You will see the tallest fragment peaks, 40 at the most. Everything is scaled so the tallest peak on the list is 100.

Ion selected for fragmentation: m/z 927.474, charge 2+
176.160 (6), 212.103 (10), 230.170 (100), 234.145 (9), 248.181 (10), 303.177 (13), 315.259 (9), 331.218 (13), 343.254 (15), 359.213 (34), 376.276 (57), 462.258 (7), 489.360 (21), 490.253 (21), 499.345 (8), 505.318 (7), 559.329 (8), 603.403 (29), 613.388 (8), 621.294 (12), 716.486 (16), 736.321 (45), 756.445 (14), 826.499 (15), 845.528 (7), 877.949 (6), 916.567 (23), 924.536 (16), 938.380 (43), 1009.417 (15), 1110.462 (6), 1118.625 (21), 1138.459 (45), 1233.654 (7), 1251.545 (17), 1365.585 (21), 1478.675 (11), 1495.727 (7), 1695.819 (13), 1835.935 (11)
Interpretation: [TMT6plex]-EMMDSDAEINIK[TMT6plex]
Probability correct: 0.99
Runners-up: n/a
Mods: a TMT 6/10/11-plex tag on the N-terminus and a TMT 6/10/11-plex tag on K12 | Calculated mass: 1852.9316 Da | Cleavages seen: 10 of 11 | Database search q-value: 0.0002 | Observed mass: 1852.933 Da | Order not fixed by the main ion series: S5-D6
Fragment ions:
376.276  y_1 +K[TMT6plex]
489.360  y_2 +I
603.403  y_3 +N
716.486  y_4 +I
845.528  y_5 +E
916.567  y_6 +A
1118.625  y_8 +SD
1233.654  y_9 +D
1495.727  y_11 +MM
359.213  b_1 +[TMT6plex]-E
490.253  b_2 +M
621.294  b_3 +M
736.321  b_4 +D
938.380  b_6 +SD
1009.417  b_7 +A
1138.459  b_8 +E
1251.545  b_9 +I
1365.585  b_10 +N
1478.675  b_11 +I
331.218  a_1
462.258  a_2
1110.462  a_8
230.170  whole tag

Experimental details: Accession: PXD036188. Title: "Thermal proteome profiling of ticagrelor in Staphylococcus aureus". Organism(s): Staphylococcus aureus. The sample: tmt mix: ticagrelor doses and temperatures (2D thermal proteome profiling). Peptides were generated by digestion with trypsin. Which instrument? Q Exactive.